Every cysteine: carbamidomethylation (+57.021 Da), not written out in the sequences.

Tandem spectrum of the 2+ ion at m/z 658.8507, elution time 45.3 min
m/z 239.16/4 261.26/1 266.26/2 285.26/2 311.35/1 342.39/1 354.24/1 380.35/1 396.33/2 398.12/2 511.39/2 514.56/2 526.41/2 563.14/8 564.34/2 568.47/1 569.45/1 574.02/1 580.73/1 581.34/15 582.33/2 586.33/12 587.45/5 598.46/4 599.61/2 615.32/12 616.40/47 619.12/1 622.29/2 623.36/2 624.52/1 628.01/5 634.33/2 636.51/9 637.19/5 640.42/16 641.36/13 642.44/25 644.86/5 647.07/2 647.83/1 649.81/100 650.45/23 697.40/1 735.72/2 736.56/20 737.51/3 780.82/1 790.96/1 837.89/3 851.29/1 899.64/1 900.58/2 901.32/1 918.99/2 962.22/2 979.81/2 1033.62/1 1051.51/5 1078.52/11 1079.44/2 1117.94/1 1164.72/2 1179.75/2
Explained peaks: 736.56: y6 | 1078.52: y9 | 239.16: b2 | 581.34: b5 | 1051.51: b9 | 649.81: parent-H2O++ | 582.33: b5 isotope | 737.51: y6 isotope | 1079.44: y9 isotope
Top candidate: HTVQDPLMELK(+6) [99%]
Monoisotopic mass: 1315.6902 Da
Error: -2.5 ppm
Taxon: Mus musculus
Precursor neutral mass: 1315.687 Da

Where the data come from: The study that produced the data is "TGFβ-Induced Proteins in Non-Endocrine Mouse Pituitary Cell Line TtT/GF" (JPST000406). The sample comes from Mus musculus. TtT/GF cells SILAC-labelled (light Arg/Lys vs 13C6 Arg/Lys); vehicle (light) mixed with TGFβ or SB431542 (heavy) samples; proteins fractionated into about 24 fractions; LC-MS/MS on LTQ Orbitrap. Experimental condition: strain: TtT/GF; material: cultured cells; silac mix: vehicle (light) and SB431542 TGFβ receptor I inhibitor (heavy); fraction: fraction 6. The protein sample was treated with trypsin for digestion. Run on LTQ Orbitrap. Fragment m/z values are accurate only to about 0.5.